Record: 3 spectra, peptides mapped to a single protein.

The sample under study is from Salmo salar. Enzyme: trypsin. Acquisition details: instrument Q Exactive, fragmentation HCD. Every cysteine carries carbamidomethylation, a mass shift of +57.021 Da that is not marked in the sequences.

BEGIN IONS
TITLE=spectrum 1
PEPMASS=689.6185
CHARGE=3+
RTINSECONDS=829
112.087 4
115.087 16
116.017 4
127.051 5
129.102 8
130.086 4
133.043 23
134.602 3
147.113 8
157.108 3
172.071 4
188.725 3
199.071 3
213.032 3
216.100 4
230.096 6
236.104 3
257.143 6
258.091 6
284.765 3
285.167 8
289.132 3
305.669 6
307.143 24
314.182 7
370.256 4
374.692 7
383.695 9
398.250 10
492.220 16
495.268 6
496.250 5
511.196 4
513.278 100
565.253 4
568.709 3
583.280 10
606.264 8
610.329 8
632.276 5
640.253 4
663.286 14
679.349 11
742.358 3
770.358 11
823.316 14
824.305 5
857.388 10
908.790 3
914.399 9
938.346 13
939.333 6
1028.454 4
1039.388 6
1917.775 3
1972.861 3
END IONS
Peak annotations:
| m/z | ion |
|---|---|
| 147.113 | y1 |
| 307.143 | y2 |
| 492.220 | y4 |
| 606.264 | y5 |
| 663.286 | y6 |
| 823.316 | y7 |
| 938.346 | y8 |
| 1039.388 | y9 |
| 285.167 | b2 |
| 398.250 | b3 |
| 513.278 | b4 |
| 257.143 | b4++ |
| 610.329 | b5 |
| 305.669 | b5++ |
| 770.358 | b6 |
| 857.388 | b7 |
| 914.399 | b8 |
| 1028.454 | b9 |
| 565.253 | b10++ |
| 129.102 | y1-H2O |
| 130.086 | y1-NH3 |
| 289.132 | y2-H2O |
| 511.196 | y9-H2O++ |
| 568.709 | y10-NH3++ |
| 495.268 | b4-H2O |
| 496.250 | b4-NH3 |
| 370.256 | a3 |
| 172.071 | internal-GN |
| 230.096 | internal-PC-CO |
| 258.091 | internal-PC |
| 112.087 | imm(R-NH3) |
| 133.043 | imm(C(cam)) |
First choice: RQLDPCSGNTDCGNGQCK - 0.99

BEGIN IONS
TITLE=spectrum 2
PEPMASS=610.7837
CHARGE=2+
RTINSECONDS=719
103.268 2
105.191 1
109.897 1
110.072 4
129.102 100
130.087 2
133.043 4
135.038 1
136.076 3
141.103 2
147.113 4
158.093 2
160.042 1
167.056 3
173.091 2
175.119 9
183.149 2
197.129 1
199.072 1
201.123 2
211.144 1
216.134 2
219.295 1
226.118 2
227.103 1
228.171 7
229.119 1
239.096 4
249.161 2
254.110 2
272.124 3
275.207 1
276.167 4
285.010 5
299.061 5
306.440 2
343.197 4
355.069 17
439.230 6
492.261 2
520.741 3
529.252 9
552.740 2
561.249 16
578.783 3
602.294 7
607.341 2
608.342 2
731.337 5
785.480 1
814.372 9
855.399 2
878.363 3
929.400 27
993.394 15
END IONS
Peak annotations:
| m/z | ion |
|---|---|
| 175.119 | y1 |
| 276.167 | y2 |
| 439.230 | y3 |
| 602.294 | y4 |
| 731.337 | y5 |
| 878.363 | y6 |
| 993.394 | y7 |
| 561.249 | y8++ |
| 228.171 | b2 |
| 343.197 | b3 |
| 158.093 | y1-NH3 |
| 814.372 | y6-CH4SO |
| 929.400 | y7-CH4SO |
| 529.252 | y8-CH4SO++ |
| 552.740 | y8-NH3++ |
| 211.144 | b2-NH3 |
| 578.783 | prec-CH4SO++ |
| 136.076 | imm(Y) |
First choice: VKDM(+15.99)EYYTR - 0.99

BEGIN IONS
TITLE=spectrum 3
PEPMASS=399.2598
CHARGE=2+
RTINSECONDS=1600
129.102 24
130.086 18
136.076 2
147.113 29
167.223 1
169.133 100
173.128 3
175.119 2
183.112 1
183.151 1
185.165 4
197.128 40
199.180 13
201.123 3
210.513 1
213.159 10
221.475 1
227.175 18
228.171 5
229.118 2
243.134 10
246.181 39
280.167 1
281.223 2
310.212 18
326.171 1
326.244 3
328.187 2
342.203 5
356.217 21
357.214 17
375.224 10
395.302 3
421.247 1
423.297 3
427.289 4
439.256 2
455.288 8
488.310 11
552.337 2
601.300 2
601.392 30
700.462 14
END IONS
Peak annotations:
| m/z | ion |
|---|---|
| 147.113 | y1 |
| 246.181 | y2 |
| 375.224 | y3 |
| 488.310 | y4 |
| 601.392 | y5 |
| 700.462 | y6 |
| 197.128 | b2 |
| 310.212 | b3 |
| 423.297 | b4 |
| 552.337 | b5 |
| 129.102 | y1-H2O |
| 130.086 | y1-NH3 |
| 228.171 | y2-H2O |
| 357.214 | y3-H2O |
| 169.133 | a2 |
| 395.302 | a4 |
| 185.165 | internal-VL-CO |
| 199.180 | internal-LI-CO |
| 201.123 | internal-EV-CO |
| 213.159 | internal-VL |
| 227.175 | internal-LI |
| 229.118 | internal-EV |
| 243.134 | internal-IE |
| 326.244 | internal-VLI |
| 342.203 | internal-IEV |
| 356.217 | internal-LIE |
| 455.288 | internal-VLIE |
First choice: PVLIEVK - 0.99

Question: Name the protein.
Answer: EGF-like domain-containing protein (LOC106606371, A0A1S3S0Q1).

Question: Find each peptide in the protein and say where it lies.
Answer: VKDMEYYTR (22-30), PVLIEVK (97-103), RQLDPCSGNTDCGNGQCK (444-461).

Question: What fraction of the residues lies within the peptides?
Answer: The coverage comes to 34 of 512 residues, or 7%.